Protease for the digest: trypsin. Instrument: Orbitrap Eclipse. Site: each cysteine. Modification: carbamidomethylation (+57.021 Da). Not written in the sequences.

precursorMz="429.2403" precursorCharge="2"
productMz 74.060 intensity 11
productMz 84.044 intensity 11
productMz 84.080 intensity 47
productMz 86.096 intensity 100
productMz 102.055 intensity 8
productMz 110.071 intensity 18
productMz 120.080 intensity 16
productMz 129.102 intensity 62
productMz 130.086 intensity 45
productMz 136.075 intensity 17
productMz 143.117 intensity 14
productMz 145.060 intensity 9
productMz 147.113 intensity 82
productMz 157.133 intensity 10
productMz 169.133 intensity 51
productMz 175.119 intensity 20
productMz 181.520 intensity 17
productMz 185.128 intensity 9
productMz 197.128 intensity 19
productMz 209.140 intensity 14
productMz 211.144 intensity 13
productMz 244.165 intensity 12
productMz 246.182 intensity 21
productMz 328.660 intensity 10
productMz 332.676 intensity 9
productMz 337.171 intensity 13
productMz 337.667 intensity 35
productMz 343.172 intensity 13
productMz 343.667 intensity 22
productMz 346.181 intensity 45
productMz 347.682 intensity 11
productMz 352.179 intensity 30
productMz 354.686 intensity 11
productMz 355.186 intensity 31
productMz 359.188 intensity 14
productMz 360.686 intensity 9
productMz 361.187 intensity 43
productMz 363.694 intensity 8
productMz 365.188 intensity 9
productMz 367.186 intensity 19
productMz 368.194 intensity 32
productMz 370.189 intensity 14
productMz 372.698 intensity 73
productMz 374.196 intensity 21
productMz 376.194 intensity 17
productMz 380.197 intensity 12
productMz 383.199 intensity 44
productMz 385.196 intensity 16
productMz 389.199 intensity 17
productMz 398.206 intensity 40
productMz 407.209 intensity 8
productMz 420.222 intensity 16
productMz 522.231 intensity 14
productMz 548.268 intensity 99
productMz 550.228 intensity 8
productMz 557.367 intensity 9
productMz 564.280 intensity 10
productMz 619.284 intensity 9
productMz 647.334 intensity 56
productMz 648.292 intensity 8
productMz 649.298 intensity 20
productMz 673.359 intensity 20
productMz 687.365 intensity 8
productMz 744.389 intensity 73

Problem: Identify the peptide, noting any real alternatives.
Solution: {"IPVSAGGEK": "very strong, 99%"}

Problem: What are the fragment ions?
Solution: imm E-H2O (84.044), imm K-NH3 (84.080), imm L/I (86.096), imm E (102.055), y1-H2O (129.102), y1-NH3 (130.086), y1 (147.113), b2 (211.144), y8-H2O++ (363.694), y8++ (372.698), y6 (548.268), y7 (647.334), y8 (744.389)